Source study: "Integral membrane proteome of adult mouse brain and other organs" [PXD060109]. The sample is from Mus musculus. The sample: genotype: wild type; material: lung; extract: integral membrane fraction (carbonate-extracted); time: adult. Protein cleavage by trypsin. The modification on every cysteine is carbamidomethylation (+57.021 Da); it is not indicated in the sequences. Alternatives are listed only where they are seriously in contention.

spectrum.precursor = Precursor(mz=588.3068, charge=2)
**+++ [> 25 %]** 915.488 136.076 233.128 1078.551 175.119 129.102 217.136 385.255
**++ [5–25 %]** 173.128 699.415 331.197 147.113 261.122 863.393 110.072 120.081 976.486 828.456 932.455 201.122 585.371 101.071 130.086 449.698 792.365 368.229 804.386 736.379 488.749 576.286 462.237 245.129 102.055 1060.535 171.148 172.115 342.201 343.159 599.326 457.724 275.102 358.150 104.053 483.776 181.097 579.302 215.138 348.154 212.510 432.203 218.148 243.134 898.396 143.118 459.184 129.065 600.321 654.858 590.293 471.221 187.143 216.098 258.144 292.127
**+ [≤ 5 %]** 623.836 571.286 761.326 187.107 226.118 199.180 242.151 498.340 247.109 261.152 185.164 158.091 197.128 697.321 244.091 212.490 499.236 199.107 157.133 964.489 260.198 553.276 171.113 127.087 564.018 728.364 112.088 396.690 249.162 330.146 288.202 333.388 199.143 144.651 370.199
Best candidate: PYSENSIPLR
Match probability: 0.99
Other contenders: -
Mass error: +0.7 ppm; Share of listed intensity explained: 49%; Protein's organism: Mus musculus; Order not shown by the fragments: none
Assignments:
* 915.488 = y_8
* 136.076 = immonium Y
* 233.128 = a_2
* 1078.551 = y_9
* 175.119 = y_1
* 385.255 = y_3
* 173.128 = int SI-CO
* 699.415 = y_6
* 261.122 = b_2
* 828.456 = y_7
* 201.122 = int SI
* 585.371 = y_5
* 368.229 = y_3-NH3
* 102.055 = immonium E
* 1060.535 = y_9-H2O
* 579.302 = precursor-H2O(2+)
* 348.154 = b_3
* 459.184 = b_4-H2O
* 216.098 = int EN-CO
* 498.340 = y_4
* 158.091 = y_1-NH3
* 244.091 = int EN
* 112.088 = immonium R-NH3
* 330.146 = b_3-H2O
* 288.202 = y_2